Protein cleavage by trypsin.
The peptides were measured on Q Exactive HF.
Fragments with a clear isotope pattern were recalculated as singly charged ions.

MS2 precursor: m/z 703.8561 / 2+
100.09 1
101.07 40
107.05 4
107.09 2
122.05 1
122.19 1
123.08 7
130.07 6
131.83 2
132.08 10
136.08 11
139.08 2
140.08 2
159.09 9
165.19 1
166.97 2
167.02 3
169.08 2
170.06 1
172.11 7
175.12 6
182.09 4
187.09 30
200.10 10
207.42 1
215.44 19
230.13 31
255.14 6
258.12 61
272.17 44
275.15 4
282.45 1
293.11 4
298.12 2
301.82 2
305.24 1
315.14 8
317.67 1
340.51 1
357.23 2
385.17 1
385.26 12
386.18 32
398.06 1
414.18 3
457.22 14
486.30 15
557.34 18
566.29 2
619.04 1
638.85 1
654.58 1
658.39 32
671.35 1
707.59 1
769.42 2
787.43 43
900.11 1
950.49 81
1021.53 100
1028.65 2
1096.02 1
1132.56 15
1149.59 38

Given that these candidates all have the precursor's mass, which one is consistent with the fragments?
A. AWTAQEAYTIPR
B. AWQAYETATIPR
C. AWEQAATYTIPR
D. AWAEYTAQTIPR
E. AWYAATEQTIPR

Answer: B
Matched b and y ions stand at 6 for A, 13 for B, 6 for C, 6 for D and 6 for E.

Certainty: confident
Identified fragments: immonium Q 101.07, immonium Y 136.08, immonium W 159.09, int(QA-CO) 172.11, y1 175.12, int(QA) 200.10, a2 230.13, y2-NH3 255.14, b2 258.12, y2 272.17, int(YE) 293.11, int(WQ) 315.14, y3 385.26, b3 386.18, b4 457.22, y4 486.30, y5 557.34, y10-H2O^2 566.29, y6 658.39, y7-H2O 769.42, y7 787.43, y8 950.49, y9 1021.53, y10-NH3 1132.56, y10 1149.59